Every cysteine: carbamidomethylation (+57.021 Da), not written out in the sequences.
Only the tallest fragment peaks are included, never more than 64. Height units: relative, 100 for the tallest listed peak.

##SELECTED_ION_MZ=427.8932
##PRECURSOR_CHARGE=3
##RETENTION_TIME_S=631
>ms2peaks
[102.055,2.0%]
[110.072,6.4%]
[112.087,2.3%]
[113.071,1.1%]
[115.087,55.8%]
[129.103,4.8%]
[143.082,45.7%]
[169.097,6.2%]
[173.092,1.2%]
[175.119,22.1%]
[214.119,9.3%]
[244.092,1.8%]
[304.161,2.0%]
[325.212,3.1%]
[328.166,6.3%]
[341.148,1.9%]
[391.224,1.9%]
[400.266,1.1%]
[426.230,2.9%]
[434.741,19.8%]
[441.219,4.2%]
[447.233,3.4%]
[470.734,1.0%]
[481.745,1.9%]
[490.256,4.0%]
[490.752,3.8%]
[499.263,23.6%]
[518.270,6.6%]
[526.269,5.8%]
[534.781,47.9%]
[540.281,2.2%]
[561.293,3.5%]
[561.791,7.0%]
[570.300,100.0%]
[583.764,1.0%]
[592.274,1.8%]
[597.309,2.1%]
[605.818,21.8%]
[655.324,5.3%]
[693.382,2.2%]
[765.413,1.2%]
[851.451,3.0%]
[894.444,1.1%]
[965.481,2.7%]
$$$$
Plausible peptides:
  AAAAESALRHER - 0.99
Molecular formula: C52H88N20O18 | Theoretical neutral mass: 1280.6585 Da | Precursor error: -0.6 ppm | Matched intensity: 88% | Species: Frankia alni | Measured neutral mass: 1280.658 Da | Order not shown by the fragments: A7-R9
Matched peaks: 175.119: y1, 304.161: y2, 441.219: y3, 391.224: y6^2, 434.741: y7^2, 499.263: y8^2, 534.781: y9^2, 570.300: y10^2, 605.818: y11^2, 143.082: b2, 214.119: b3, 693.382: y5-NH3, 851.451: y7-NH3, 426.230: y7-NH3^2, 490.256: y8-H2O^2, 490.752: y8-NH3^2, 526.269: y9-NH3^2, 561.293: y10-H2O^2, 561.791: y10-NH3^2, 597.309: y11-NH3^2, 115.087: a2, 102.055: E immonium, 110.072: H immonium, 112.087: R-NH3 immonium

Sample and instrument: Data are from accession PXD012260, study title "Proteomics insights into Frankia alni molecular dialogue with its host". The sample comes from Frankia alni ACN14a. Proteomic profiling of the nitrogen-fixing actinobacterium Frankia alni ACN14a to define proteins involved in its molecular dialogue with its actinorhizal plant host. Experimental condition: strain: ACN14a. Proteolytic enzyme: trypsin. For these measurements the instrument was Q Exactive.